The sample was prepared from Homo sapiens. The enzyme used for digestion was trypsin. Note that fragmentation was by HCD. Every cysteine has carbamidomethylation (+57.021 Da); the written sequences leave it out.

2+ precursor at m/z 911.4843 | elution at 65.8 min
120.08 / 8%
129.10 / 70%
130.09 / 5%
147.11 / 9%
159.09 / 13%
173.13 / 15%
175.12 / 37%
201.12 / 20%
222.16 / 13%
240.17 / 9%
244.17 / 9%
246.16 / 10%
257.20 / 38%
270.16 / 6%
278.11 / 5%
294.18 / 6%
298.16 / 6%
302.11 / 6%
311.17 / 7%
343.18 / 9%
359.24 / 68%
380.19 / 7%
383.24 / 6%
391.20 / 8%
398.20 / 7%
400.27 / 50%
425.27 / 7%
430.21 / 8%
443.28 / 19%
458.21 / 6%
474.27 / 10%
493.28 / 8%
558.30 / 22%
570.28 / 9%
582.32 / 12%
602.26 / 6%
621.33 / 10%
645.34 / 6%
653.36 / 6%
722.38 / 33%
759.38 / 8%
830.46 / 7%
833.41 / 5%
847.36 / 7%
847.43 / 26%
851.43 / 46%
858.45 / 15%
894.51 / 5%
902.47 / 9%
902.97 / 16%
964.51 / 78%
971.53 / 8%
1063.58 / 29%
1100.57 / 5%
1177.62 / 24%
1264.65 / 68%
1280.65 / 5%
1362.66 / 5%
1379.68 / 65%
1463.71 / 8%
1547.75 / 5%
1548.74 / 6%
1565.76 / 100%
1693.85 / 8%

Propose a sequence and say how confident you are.
KKWDSNVIETFDIAR
Match confidence: 99%

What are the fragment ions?
120.08 imm. F, 159.09 imm. W, 175.12 y1, 240.17 b2-NH3, 246.16 y2, 257.20 b2, 302.11 int WD, 359.24 y3, 425.27 b3-H2O, 430.21 int KWD, 443.28 b3, 474.27 y4, 558.30 b4, 621.33 y5, 645.34 b5, 722.38 y6, 759.38 b6, 830.46 a7, 833.41 y7-H2O, 847.43 y14++, 851.43 y7, 858.45 b7, 902.47 precursor-H2O++, 902.97 precursor-NH3++, 964.51 y8, 971.53 b8, 1063.58 y9, 1100.57 b9, 1177.62 y10, 1264.65 y11, 1362.66 y12-NH3, 1379.68 y12, 1463.71 b12, 1547.75 y13-H2O, 1548.74 y13-NH3, 1565.76 y13, 1693.85 y14